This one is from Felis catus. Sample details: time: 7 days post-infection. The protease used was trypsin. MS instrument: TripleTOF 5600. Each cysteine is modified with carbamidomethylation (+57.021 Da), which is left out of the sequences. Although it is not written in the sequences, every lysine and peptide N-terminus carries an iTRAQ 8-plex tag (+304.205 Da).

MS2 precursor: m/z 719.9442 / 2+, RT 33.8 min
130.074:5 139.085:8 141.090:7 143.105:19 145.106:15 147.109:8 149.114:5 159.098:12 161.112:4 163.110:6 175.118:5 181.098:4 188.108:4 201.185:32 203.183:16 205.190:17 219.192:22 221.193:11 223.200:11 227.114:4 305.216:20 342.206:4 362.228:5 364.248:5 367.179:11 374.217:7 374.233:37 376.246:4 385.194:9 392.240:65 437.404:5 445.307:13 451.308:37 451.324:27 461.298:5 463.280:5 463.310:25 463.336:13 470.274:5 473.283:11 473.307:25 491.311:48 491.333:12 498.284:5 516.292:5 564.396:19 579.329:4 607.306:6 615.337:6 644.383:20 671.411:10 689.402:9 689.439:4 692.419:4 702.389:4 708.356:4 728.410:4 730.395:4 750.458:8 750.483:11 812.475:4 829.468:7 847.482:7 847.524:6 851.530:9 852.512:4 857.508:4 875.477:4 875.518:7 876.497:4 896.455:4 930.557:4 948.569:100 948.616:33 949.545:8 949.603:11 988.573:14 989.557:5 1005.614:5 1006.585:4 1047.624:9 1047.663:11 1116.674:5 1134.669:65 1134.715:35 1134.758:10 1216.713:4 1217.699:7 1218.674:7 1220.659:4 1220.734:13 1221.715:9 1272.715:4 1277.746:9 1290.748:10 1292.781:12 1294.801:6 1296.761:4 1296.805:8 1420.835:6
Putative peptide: SVPTWLK 0.99
Elemental formula: C54[13C]14H111N15[15N]2O16; Precursor mass error: -4.6 ppm; Share of listed intensity explained: 32%; Cleavages seen: 6 of 6; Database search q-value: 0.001
Fragment matches: 948.569 = y5, 392.240 = b1, 491.311 = b2, 451.324 = y1, 463.310 = a2, 473.307 = b2-H2O, 564.396 = y2, 988.573 = b6, 750.483 = y3, 1047.663 = y6, 671.411 = b4-H2O, 851.530 = y4, 689.402 = b4, 364.248 = a1, 875.477 = b5, 930.557 = y5-H2O